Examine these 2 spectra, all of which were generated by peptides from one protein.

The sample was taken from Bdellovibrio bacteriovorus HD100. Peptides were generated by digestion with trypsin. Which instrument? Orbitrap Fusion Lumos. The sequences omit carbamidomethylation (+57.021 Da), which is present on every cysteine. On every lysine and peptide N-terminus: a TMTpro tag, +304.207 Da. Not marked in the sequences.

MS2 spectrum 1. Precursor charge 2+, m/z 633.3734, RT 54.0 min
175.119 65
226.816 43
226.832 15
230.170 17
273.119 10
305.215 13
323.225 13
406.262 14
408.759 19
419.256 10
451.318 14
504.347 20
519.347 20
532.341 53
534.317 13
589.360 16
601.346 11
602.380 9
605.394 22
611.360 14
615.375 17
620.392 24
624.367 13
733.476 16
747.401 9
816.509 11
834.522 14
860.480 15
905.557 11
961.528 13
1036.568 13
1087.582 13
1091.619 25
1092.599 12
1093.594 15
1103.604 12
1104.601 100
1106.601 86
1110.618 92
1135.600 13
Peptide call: TLTLTAADR 0.99
Fragment matches: 175.119 [y1]; 273.119 [y2-NH3]; 305.215 [cleaved tag]; 406.262 [b1]; 519.347 [b2]; 602.380 [b3-H2O]; 620.392 [b3]; 624.367 [p-H2O^2]; 733.476 [b4]; 747.401 [y7]; 816.509 [b5-H2O]; 834.522 [b5]; 860.480 [y8]; 905.557 [b6]; 1091.619 [b8]

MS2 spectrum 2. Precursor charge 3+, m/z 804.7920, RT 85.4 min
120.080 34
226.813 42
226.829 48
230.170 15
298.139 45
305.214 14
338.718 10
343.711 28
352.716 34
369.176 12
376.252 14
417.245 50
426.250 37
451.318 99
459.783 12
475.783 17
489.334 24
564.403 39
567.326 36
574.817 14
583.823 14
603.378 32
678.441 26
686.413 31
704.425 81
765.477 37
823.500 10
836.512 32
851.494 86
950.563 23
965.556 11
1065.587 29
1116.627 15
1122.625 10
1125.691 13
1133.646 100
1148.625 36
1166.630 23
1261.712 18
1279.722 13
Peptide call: AINTFVDTLPAEASNLK 0.99
Fragment matches: 120.080 [F immonium]; 298.139 [int(PAE)]; 305.214 [cleaved tag]; 369.176 [int(PAEA)]; 376.252 [b1]; 451.318 [y1]; 489.334 [b2]; 564.403 [y2]; 567.326 [y8^2]; 603.378 [b3]; 678.441 [y3]; 686.413 [b4-H2O]; 704.425 [b4]; 765.477 [y4]; 823.500 [a5]; 836.512 [y5]; 851.494 [b5]; 950.563 [b6]; 965.556 [y6]; 1065.587 [b7]; 1116.627 [y8-NH3]; 1133.646 [y8]; 1148.625 [b8-H2O]; 1166.630 [b8]; 1261.712 [b9-H2O]; 1279.722 [b9]

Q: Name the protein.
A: Uncharacterized protein (Bd3026, Q6MIW9).